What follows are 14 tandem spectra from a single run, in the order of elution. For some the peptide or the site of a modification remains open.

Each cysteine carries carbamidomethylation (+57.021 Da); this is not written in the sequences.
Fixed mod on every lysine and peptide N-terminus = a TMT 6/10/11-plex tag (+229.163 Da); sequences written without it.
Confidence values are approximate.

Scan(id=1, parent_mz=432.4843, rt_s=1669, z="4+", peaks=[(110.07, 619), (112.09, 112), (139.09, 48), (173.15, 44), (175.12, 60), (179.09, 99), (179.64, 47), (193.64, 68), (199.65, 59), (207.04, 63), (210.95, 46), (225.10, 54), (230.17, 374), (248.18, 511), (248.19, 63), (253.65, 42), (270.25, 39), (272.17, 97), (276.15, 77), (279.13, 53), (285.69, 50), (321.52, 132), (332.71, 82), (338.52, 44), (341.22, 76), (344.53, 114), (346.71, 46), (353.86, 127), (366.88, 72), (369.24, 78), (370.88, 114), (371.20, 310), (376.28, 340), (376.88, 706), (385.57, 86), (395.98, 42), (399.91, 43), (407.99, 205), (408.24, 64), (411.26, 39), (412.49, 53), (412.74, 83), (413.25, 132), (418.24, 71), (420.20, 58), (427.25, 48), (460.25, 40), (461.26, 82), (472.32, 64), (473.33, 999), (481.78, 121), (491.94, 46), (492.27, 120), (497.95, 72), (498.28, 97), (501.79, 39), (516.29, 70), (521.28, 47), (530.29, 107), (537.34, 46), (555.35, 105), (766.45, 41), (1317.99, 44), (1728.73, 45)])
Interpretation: RVSHGSHS(ph)PPK, probability 70%; or RVSHGS(ph)HSPPK, probability 30%
The site of the modification is ambiguous.
From protein: Microcephalin (MCPH1, Q8NEM0)
Species: Homo sapiens
Identified fragments (top candidate):
y1	376.28
y2	473.33
y3^2+	285.69
b1^2+	193.64
b5	766.45
b6^2+	427.25
b3-NH3	555.35
b4-NH3^2+	346.71
b6-H2O^2+	418.24
b8-H3PO4^2+	530.29
parent-H3PO4^4+	407.99
H immonium	110.07
R-NH3 immonium	112.09
intact tag	230.17
parent-H3PO4^4+ iso1	408.24

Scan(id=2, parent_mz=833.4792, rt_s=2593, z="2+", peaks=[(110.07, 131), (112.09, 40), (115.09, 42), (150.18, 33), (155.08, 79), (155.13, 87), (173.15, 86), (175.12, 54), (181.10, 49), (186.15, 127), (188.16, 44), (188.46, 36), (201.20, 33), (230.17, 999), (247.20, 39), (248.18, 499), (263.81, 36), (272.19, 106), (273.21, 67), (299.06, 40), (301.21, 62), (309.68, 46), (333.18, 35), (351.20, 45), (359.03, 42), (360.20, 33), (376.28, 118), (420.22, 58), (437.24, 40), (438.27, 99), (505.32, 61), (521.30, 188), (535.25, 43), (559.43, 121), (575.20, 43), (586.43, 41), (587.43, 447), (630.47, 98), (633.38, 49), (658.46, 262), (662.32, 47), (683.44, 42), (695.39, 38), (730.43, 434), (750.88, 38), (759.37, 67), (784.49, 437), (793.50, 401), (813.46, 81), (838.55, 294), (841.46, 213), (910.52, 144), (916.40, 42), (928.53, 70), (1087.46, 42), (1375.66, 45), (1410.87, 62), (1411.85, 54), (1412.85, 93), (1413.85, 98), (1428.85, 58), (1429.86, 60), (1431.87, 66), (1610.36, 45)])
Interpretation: KAPT(ph)PQEK, probability 99%
Modified residues: phosphorylation on T4
From protein: General transcription factor IIF subunit 1 (GTF2F1, P35269)
Species: Homo sapiens
Identified fragments:
y1	376.28
y2	505.32
y3	633.38
y4	730.43
b1	587.43
b2	658.46
y5-H3PO4	813.46
y6-H3PO4	910.52
b4-H3PO4	838.55
a1	559.43
a2	630.47
parent-H3PO4^2+	784.49
intact tag	230.17

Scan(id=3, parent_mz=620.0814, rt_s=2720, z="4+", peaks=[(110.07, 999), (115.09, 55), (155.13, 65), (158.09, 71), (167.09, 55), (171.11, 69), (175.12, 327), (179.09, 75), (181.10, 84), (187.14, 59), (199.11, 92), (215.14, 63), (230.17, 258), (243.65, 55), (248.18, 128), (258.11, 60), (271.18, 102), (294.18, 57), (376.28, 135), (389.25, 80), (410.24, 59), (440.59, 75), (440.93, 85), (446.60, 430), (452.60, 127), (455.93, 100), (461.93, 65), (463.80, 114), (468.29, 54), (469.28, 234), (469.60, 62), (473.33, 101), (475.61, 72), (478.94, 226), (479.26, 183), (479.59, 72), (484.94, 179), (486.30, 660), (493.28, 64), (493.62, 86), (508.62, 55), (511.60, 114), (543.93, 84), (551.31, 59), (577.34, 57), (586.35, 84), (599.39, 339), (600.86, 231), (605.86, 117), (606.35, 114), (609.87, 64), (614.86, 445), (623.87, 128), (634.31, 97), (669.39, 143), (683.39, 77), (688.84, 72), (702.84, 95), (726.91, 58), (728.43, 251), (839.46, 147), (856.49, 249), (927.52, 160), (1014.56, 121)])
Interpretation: RKNS(ph)TGSGHSAQELPTIR, probability 80%; or RKNSTGS(ph)GHSAQELPTIR, probability 10%
The site of the modification is ambiguous.
From protein: Unconventional prefoldin RPB5 interactor 1 (URI1, O94763)
Species: Homo sapiens
Identified fragments (top candidate):
y1	175.12
y3	389.25
y4	486.30
y4^2+	243.65
y5	599.39
y6	728.43
y7	856.49
y8	927.52
y9	1014.56
y1-NH3	158.09
y2-NH3	271.18
y4-H2O	468.29
y4-NH3	469.28
y7-NH3	839.46
b4-H3PO4^2+	463.80
b7-H3PO4^2+	586.35
b8-H3PO4^2+	614.86
b9-H3PO4^2+	683.39
b10-H3PO4^2+	726.91
int(PT-CO)	171.11
int(PT-H2O)	181.10
int(TI-CO)	187.14
int(PT)	199.11
int(TI)	215.14
int(QE)	258.11
H immonium	110.07
intact tag	230.17

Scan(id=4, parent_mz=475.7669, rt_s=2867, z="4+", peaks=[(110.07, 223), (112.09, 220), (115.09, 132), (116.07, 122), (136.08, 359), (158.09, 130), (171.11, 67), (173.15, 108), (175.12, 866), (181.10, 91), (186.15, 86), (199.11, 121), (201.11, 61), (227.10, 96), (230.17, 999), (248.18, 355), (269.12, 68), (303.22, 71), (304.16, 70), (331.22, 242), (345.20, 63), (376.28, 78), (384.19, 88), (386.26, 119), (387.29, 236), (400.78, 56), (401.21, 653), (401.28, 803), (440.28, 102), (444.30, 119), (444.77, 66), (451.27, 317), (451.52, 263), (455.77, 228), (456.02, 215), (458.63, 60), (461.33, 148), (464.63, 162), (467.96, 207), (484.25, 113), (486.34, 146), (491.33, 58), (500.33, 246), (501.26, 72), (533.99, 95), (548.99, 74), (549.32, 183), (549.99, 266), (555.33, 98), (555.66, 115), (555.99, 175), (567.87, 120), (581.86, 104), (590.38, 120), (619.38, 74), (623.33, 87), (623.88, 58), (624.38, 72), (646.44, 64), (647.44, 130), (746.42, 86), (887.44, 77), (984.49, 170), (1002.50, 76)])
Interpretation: TLKPTYRT(ph)PER, probability 95%
Modified residues: phosphorylation on T8
Identified fragments:
y1	175.12
y2	304.16
y3	401.21
y3^2+	201.11
b1	331.22
b2	444.30
b3^2+	401.28
b5^2+	500.33
b6^2+	581.86
b7^3+	440.28
y1-NH3	158.09
y3-NH3	384.19
y4-H3PO4	484.25
y8-H3PO4^2+	501.26
b5-H2O^2+	491.33
a1	303.22
parent-H3PO4^4+	451.27
R-NH3 immonium	112.09
Y immonium	136.08
intact tag	230.17
parent-H3PO4^4+ iso1	451.52

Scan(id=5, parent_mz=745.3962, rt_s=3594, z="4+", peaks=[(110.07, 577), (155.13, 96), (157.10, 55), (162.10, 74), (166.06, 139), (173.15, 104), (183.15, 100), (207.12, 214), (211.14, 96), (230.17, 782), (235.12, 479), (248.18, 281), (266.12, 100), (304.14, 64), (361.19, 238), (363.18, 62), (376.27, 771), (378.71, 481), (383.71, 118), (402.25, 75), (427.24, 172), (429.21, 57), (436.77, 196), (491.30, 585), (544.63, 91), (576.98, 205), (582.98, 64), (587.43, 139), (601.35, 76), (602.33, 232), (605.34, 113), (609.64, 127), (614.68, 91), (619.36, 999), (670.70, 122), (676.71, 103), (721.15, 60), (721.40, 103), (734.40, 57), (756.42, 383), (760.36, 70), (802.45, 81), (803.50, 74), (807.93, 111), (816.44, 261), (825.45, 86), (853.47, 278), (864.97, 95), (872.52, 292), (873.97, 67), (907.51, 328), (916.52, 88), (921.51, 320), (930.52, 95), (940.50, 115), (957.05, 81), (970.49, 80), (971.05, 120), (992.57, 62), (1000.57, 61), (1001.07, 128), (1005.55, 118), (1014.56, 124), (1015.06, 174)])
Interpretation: KSES(ph)PFRETEPLVSPHQDK, probability 98%
Modified residues: phosphorylation on S4
From protein: Histone-lysine N-methyltransferase SETD2 (SETD2, Q9BYW2)
Species: Homo sapiens
Identified fragments:
y1	376.27
y2	491.30
y3	619.36
y4	756.42
y4^2+	378.71
y5	853.47
y5^2+	427.24
y6	940.50
b1	587.43
b3	803.50
b3^2+	402.25
b4	970.49
b11^3+	609.64
y3-H2O	601.35
y3-NH3	602.33
y13-H2O^2+	873.97
b4-H3PO4	872.52
b4-H3PO4^2+	436.77
b10-H3PO4^2+	816.44
b11-H3PO4^2+	864.97
b12-H3PO4^2+	921.51
b13-H3PO4^2+	971.05
b14-H3PO4^2+	1014.56
int(PL-CO)	183.15
int(PH-CO)	207.12
int(PL)	211.14
int(PH)	235.12
int(HQ)	266.12
int(PHQ)	363.18
int(PFRETE)	760.36
H immonium	110.07
intact tag	230.17
b14-H3PO4^2+ iso1	1015.06

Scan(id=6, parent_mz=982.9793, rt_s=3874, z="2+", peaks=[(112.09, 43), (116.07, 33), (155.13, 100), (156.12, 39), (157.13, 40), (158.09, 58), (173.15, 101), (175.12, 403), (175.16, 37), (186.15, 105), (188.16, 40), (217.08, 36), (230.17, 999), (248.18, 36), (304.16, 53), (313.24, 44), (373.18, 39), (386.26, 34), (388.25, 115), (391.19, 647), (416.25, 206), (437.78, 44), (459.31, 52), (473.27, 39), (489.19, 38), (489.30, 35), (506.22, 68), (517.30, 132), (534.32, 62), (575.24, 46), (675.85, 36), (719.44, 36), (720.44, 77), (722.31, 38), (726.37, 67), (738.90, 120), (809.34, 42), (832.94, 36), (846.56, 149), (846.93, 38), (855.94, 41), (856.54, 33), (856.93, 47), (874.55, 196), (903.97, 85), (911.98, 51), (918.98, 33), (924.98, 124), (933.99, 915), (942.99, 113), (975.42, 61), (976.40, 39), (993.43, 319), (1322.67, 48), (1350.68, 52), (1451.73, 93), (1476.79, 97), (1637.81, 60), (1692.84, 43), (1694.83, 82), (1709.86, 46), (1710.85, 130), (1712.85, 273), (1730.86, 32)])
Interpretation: WTKPSSFS(ph)DSER, probability 95%
Modified residues: phosphorylation on S8
From protein: LEM domain-containing protein 2 (LEMD2, Q8NC56)
Species: Homo sapiens
Identified fragments:
y1	175.12
y2	304.16
y3	391.19
y4	506.22
b1	416.25
b2	517.30
b3	874.55
y1-NH3	158.09
y3-H2O	373.18
y4-NH3	489.19
y5-H3PO4	575.24
y6-H3PO4	722.31
y7-H3PO4	809.34
y9-H3PO4	993.43
y10-H3PO4	1350.68
y10-H3PO4^2+	675.85
y11-H3PO4	1451.73
y11-H3PO4^2+	726.37
b3-H2O	856.54
b9-H3PO4	1476.79
b9-H3PO4^2+	738.90
b11-H3PO4^2+	846.93
a1	388.25
a2	489.30
a3	846.56
parent-H3PO4^2+	933.99
int(SE)	217.08
int(TK)	459.31
R-NH3 immonium	112.09
intact tag	230.17

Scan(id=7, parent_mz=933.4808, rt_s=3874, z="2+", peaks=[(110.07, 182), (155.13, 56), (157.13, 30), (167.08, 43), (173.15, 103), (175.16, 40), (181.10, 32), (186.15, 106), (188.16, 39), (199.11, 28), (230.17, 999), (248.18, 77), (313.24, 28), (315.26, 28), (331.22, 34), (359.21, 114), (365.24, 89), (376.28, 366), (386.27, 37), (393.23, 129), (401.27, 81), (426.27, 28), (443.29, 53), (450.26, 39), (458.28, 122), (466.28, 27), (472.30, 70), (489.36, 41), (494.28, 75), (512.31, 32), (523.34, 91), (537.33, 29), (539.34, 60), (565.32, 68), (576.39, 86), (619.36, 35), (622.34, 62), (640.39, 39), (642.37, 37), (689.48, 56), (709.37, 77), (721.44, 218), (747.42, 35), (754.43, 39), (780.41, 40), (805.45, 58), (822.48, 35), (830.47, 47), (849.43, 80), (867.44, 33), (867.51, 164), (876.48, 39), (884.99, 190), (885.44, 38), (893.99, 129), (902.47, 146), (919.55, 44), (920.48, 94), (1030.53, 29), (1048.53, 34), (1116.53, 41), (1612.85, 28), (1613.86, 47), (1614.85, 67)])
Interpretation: YTAGSAS(ph)PTPTFK, probability 95%
Modified residues: phosphorylation on S7
From protein: Bridge-like lipid transfer protein family member 1 (BLTP1, Q2LD37)
Species: Homo sapiens
Identified fragments:
y1	376.28
y2	523.34
y4	721.44
y5	822.48
y6	919.55
b1	393.23
b2	494.28
b3	565.32
b4	622.34
b5	709.37
b6	780.41
b7-H3PO4	849.43
a1	365.24
a2	466.28
a3	537.33
intact tag	230.17

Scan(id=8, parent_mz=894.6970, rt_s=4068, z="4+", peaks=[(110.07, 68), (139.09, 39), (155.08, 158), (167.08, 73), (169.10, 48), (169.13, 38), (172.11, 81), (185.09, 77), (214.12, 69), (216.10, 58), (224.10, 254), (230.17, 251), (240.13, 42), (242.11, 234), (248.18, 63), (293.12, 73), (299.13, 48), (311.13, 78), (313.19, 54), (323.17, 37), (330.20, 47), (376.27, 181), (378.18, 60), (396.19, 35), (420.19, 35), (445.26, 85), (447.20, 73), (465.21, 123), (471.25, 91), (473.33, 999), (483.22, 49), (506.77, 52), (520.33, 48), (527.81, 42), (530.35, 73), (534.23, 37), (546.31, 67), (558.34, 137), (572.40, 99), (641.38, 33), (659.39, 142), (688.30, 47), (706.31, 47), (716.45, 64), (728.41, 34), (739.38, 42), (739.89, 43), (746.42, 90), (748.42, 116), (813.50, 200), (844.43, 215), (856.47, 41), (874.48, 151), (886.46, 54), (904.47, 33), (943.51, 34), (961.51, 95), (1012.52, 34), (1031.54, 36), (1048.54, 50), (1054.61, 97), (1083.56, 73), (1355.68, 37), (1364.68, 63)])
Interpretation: TNLTSQSSTTNLPGSPGSPGS(ph)PGSPGSPGSVPK, probability 25%; or TNLTSQSSTTNLPGSPGS(ph)PGSPGSPGSPGSVPK, probability 20%; or TNLTSQSSTTNLPGS(ph)PGSPGSPGSPGSPGSVPK, probability 20%; or TNLTSQSSTTNLPGSPGSPGSPGS(ph)PGSPGSVPK, probability 20%
The site of the modification is ambiguous.
From protein: Serine/threonine-protein phosphatase 4 regulatory subunit 3A (PPP4R3A, Q6IN85)
Species: Homo sapiens
Identified fragments (top candidate):
y1	376.27
y2	473.33
y3	572.40
y5	716.45
y6	813.50
y9	1054.61
y9^2+	527.81
b2	445.26
b3	558.34
b4	659.39
b5	746.42
b6	874.48
b7	961.51
b8	1048.54
b11	1364.68
b4-H2O	641.38
b5-H2O	728.41
b6-H2O	856.47
b7-H2O	943.51
a3	530.35
int(PG)	155.08
int(SP-H2O)	167.08
int(SP)	185.09
int(SQ)	216.10
int(PGS-H2O)	224.10
int(PGS)	242.11
int(GSPG)	299.13
int(PGSPG)	396.19
int(PGSPGS)	483.22
intact tag	230.17

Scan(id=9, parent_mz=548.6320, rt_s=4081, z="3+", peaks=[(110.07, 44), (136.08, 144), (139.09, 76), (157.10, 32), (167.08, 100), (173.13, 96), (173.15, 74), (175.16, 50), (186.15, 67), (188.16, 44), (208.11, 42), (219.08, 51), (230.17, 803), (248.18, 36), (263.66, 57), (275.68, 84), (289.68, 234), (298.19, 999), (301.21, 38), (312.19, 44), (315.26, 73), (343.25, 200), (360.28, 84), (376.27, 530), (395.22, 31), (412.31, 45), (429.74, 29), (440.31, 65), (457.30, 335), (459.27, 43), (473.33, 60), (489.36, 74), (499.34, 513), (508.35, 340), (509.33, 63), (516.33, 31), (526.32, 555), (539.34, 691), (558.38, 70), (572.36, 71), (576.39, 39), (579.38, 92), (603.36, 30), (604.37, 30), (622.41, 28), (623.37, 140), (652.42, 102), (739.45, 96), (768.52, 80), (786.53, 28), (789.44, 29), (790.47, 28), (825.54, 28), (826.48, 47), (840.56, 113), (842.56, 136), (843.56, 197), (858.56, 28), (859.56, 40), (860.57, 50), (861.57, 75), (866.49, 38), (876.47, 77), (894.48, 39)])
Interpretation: LNS(ph)PPSSIYK, probability 99%
Modified residues: phosphorylation on S3
From protein: Fibronectin type III domain-containing protein 3B (FNDC3B, Q53EP0)
Species: Homo sapiens
Identified fragments:
y1	376.27
y2	539.34
y3	652.42
y4	739.45
y5	826.48
b1	343.25
b2	457.30
b3-H3PO4	526.32
b4-H3PO4	623.37
b7-H3PO4	894.48
a1	315.26
Y immonium	136.08
intact tag	230.17

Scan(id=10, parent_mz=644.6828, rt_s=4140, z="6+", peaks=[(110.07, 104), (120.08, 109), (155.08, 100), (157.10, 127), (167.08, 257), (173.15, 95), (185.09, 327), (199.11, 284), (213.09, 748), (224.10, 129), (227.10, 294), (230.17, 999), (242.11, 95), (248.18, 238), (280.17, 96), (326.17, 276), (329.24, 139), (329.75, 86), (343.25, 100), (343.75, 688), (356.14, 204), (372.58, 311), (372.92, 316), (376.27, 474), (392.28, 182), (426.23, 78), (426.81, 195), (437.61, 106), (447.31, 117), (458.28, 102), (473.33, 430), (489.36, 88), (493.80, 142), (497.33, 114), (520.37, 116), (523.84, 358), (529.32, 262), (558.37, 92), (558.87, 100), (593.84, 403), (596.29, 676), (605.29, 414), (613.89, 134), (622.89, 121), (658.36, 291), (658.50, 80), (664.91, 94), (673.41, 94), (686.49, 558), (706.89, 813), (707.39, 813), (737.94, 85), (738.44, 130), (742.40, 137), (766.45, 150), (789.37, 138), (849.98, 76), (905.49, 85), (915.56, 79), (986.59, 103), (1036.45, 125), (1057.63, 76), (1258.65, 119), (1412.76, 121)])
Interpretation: VKPPPS(ph)PTTEGPSLQPDLAPEEAAGTQRPK, probability 98%
Modified residues: phosphorylation on S6
From protein: PALM2-AKAP2 fusion protein (PALM2AKAP2, Q9Y2D5)
Species: Homo sapiens
Identified fragments:
y1	376.27
y2	473.33
y6	915.56
y6^2+	458.28
y7	986.59
y7^2+	493.80
y8	1057.63
y8^2+	529.32
y9^2+	593.84
y10^2+	658.36
y11	1412.76
y11^2+	706.89
y12^2+	742.40
b1	329.24
b2	686.49
b2^2+	343.75
b3^2+	392.28
b6-H3PO4^2+	523.84
b8-H3PO4^2+	622.89
b9-H3PO4^2+	673.41
b10-H3PO4^2+	737.94
b11-H3PO4^2+	766.45
a2	658.50
int(GPS-H2O)	224.10
int(GPS)	242.11
int(PDL)	326.17
int(PEE)	356.14
int(PSLQ)	426.23
intact tag	230.17
y11^2+ iso1	707.39
b10-H3PO4^2+ iso1	738.44

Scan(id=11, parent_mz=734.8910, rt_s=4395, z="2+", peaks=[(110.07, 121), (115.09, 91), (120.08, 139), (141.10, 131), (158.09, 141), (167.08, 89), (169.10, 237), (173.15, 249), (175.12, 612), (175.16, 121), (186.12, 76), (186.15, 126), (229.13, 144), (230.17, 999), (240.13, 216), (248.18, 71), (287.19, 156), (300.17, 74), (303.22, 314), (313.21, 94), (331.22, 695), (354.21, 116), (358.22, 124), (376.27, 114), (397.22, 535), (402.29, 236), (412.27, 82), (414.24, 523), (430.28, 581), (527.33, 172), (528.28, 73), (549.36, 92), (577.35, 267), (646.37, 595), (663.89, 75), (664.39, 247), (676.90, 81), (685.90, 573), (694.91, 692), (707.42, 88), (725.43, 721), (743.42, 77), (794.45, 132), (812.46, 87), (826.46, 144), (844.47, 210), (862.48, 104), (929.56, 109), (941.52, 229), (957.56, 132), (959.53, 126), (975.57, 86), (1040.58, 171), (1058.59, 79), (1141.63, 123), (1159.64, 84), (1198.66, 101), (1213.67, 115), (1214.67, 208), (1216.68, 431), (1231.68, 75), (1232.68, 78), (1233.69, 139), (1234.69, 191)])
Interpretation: TVFS(ph)PTLPAAR, probability 80%; or TVFSPT(ph)LPAAR, probability 15%
The site of the modification is ambiguous.
From protein: Zinc finger CCCH-type antiviral protein 1 (ZC3HAV1, Q7Z2W4)
Species: Homo sapiens
Identified fragments (top candidate):
y1	175.12
y4	414.24
y5	527.33
y7	725.43
b1	331.22
b2	430.28
b3	577.35
y1-NH3	158.09
y2-NH3	229.13
y3-NH3	300.17
y4-NH3	397.22
y7-H2O	707.42
y7-H2O^2+	354.21
y8-H3PO4	794.45
y9-H3PO4	941.52
y10-H3PO4	1040.58
b2-H2O	412.27
b4-H3PO4	646.37
b5-H3PO4	743.42
b6-H3PO4	844.47
b7-H3PO4	957.56
a1	303.22
a2	402.29
a3	549.36
parent-H3PO4^2+	685.90
int(PA-CO)	141.10
int(PA)	169.10
int(PAA)	240.13
F immonium	120.08
intact tag	230.17

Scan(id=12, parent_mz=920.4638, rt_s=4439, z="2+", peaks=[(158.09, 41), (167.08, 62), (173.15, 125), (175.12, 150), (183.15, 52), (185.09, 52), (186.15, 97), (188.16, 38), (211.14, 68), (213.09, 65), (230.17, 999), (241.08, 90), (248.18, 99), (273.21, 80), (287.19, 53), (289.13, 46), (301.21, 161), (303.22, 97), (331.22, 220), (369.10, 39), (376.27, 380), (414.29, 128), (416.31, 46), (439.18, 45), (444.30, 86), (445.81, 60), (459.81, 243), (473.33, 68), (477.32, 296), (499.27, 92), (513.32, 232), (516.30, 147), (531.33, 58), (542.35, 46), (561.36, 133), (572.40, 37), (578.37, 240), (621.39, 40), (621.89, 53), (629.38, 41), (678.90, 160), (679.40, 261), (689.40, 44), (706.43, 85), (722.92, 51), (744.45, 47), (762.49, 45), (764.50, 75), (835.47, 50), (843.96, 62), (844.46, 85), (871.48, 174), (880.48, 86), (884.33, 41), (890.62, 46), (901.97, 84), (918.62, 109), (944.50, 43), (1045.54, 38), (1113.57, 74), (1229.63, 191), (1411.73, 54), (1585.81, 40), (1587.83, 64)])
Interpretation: TIS(ph)PSTSNNIPLMR, probability 95%
Modified residues: phosphorylation on S3
Identified fragments:
y1	175.12
y4	516.30
y5	629.38
y8	944.50
y9	1045.54
y11	1229.63
b1	331.22
b2	444.30
y1-NH3	158.09
y2-NH3	289.13
y4-NH3	499.27
y13-H3PO4	1411.73
b3-H3PO4	513.32
b9-H3PO4	1113.57
a1	303.22
a2	416.31
parent-H3PO4^2+	871.48
intact tag	230.17

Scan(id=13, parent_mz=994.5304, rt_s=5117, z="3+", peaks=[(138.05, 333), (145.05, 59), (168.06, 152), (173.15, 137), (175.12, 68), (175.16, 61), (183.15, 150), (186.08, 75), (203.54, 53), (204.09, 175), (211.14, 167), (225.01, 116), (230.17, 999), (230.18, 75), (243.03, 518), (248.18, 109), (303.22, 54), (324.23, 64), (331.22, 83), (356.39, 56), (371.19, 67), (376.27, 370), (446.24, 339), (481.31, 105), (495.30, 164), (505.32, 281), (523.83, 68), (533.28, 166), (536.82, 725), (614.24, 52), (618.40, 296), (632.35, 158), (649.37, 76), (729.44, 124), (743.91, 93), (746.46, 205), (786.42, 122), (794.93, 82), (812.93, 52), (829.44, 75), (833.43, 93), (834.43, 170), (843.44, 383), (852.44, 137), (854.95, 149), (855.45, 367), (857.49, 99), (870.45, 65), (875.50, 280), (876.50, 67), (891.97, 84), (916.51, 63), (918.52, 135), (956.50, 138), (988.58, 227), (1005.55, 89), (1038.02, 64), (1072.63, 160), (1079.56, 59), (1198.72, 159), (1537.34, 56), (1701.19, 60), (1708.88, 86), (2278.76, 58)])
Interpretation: TDSVKT(ph)PESEGNPLLEQLEK, probability 99%
Modified residues: phosphorylation on T6
From protein: Jun dimerization protein 2 (JDP2, Q8WYK2)
Species: Homo sapiens
Identified fragments:
y1	376.27
y2	505.32
y3	618.40
y4	746.46
y5	875.50
y6	988.58
y8	1198.72
b1	331.22
b2	446.24
b3	533.28
b4	632.35
b5^2+	495.30
y4-NH3	729.44
y5-H2O	857.49
b6-H3PO4	1072.63
b6-H3PO4^2+	536.82
b11-H3PO4^2+	786.42
b12-H3PO4^2+	843.44
b13-H3PO4^2+	891.97
a1	303.22
int(PL-CO)	183.15
int(PL)	211.14
int(PLL)	324.23
int(LEQ)	371.19
int(PESEGN)	614.24
intact tag	230.17

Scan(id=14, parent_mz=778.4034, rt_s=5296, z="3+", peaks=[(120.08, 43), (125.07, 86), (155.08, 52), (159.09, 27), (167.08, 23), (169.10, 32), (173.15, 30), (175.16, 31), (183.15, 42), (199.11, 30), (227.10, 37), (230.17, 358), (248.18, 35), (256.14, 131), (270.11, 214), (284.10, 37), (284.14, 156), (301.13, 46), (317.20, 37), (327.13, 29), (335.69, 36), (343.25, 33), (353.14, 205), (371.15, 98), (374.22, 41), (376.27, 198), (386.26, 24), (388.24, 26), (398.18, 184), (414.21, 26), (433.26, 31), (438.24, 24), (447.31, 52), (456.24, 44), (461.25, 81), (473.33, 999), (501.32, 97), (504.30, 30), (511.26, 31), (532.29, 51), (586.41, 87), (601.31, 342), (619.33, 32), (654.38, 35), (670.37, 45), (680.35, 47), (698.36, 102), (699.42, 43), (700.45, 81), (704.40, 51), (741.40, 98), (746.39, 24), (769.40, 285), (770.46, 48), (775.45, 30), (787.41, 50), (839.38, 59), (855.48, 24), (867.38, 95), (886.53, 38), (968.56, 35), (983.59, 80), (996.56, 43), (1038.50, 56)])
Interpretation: SGSAS(ph)PAPGDTLPWNLPK, probability 85%; or SGSASPAPGDT(ph)LPWNLPK, probability 15%
The site of the modification is ambiguous.
Modified residues: phosphorylation on S5
From protein: Isoform 6 of Dystonin (DST, Q03001-11)
Species: Homo sapiens
Identified fragments (top candidate):
y1	376.27
y2	473.33
y3	586.41
y4	700.45
y5	886.53
y6	983.59
b1	317.20
b2	374.22
b3	461.25
b4	532.29
b7	867.38
b5-H3PO4	601.31
b6-H3PO4	698.36
b7-H3PO4	769.40
b10-H3PO4	1038.50
a3	433.26
a4	504.30
a7	839.38
int(PG)	155.08
int(PA)	169.10
int(PW-CO)	256.14
int(PGD)	270.11
int(PW)	284.14
int(WN)	301.13
int(PGDT)	371.15
int(PWN)	398.18
int(WNL)	414.21
int(LPWN)	511.26
W immonium	159.09
intact tag	230.17

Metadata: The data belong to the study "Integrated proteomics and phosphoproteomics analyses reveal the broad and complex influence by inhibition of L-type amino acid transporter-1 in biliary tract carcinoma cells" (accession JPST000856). Sample organism: Homo sapiens. Four biliary tract cancer cell lines were treated with the LAT1-specific inhibitor JPH203 to examine changes in protein expression and phosphorylation signalling. Treated and control samples of each cell line were labelled with tandem mass tags and analysed as whole proteome and as IMAC-enriched phosphoproteome, each labelled set split into several fractions. Sample conditions: strain: HuCCT1; material: biliary tract cancer cells; extract: IMAC phosphopeptide enrichment. The protein sample was treated with trypsin for digestion. Source instrument: Q Exactive.